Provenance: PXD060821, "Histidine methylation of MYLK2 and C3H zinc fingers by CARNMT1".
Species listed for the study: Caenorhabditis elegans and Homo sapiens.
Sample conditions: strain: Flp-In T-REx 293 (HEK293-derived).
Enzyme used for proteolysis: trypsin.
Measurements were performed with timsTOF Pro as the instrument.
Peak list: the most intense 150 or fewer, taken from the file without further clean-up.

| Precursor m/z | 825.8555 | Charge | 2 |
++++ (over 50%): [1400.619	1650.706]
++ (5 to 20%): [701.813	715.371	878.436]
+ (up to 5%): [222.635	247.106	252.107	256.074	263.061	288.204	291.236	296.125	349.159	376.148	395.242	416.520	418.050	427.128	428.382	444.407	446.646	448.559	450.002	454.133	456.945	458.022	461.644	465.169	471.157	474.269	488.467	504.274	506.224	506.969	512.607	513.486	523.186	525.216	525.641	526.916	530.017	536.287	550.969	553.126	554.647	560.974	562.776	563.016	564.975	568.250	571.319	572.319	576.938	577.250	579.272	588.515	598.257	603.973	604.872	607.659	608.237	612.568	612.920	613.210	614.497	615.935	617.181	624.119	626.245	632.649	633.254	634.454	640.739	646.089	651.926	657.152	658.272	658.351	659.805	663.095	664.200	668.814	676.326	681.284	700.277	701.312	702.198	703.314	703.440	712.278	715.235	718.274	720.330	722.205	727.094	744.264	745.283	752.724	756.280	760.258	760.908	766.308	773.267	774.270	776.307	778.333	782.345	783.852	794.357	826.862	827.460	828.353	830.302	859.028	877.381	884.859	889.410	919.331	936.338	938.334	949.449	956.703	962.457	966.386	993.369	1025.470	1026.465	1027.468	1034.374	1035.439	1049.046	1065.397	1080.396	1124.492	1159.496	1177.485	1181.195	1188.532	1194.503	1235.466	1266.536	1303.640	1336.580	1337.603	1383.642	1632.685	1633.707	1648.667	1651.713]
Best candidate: SYPDYM(+15.99)YGSPGELR, 99%
Modifications: oxidation on M6
Calculated mass: 1649.7032 Da
Error: -4.1 ppm
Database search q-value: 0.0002
From protein: Homeobox protein Hox-C9 (HOXC9, P31274)
Measured neutral mass: 1649.696 Da
Fragment matches:
| m/z | ion |
|---|---|
| 1400.619 | y(12) |
| 1650.706 | prec |
| 715.371 | y(7) |
| 878.436 | y(8) |
| 1188.532 | y(10) |
| 1651.713 | prec+i |
| 523.186 | int. PDYM(+15.99) |
| 571.319 | y(5) |
| 782.345 | y(13)^2 |
| 1025.470 | y(9) |
| 658.351 | y(6) |
| 993.369 | b(8) |
| 626.245 | b(5) |
| 936.338 | b(7) |
| 1080.396 | b(9) |
| 1027.468 | y(9)+2i |
| 1026.465 | y(9)+i |
| 608.237 | b(5)-H2O |
| 376.148 | int. YPD |
| 288.204 | y(2) |
| 474.269 | y(4) |